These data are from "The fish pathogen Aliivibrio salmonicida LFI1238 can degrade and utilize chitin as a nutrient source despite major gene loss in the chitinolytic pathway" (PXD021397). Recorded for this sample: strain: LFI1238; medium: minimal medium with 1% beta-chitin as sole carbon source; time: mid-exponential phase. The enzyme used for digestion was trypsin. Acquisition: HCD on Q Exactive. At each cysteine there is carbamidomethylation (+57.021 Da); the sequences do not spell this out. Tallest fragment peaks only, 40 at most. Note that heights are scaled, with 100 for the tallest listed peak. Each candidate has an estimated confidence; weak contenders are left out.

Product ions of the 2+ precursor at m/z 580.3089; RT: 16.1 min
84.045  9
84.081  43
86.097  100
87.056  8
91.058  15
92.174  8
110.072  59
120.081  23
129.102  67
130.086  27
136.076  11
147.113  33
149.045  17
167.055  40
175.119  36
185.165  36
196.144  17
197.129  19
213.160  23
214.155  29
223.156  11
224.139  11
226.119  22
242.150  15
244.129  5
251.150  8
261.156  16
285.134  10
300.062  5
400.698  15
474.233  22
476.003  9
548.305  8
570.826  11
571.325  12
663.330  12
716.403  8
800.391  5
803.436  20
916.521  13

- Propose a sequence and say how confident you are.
  #1 VLFHDTSVNK | 99%

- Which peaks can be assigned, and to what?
  Imm-K-NH3 at 84.081; Imm-L/I at 86.097; Imm-N at 87.056; Imm-H at 110.072; Imm-F at 120.081; y1-H2O at 129.102; y1-NH3 at 130.086; y1 at 147.113; a2 at 185.165; b2 at 213.160; y2-NH3 at 244.129; y2 at 261.156; internal FH at 285.134; b7^2+ at 400.698; y8^2+ at 474.233; y5 at 548.305; y6 at 663.330; b7 at 800.391